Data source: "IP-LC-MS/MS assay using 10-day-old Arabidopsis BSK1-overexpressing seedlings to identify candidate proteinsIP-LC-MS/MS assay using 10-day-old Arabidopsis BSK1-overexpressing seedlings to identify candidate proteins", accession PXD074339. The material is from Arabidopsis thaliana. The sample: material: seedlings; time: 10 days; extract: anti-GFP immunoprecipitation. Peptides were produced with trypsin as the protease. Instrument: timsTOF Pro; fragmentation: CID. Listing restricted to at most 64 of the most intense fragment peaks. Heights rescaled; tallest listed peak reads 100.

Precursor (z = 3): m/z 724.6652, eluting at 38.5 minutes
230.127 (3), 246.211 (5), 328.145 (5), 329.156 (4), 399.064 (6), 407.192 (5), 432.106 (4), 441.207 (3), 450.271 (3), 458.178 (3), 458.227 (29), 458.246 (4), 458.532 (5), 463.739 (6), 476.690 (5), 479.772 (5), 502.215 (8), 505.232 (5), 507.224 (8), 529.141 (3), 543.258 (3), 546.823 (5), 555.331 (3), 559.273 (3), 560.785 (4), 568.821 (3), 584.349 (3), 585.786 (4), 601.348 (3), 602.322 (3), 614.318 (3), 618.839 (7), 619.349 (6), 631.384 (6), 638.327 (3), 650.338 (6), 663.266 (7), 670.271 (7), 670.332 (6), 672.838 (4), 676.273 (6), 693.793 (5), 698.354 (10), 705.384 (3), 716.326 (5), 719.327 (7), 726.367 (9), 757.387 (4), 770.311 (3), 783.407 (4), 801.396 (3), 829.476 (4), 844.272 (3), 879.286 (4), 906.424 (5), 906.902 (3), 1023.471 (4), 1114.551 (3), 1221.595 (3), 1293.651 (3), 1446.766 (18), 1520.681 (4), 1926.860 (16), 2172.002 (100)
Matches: not identified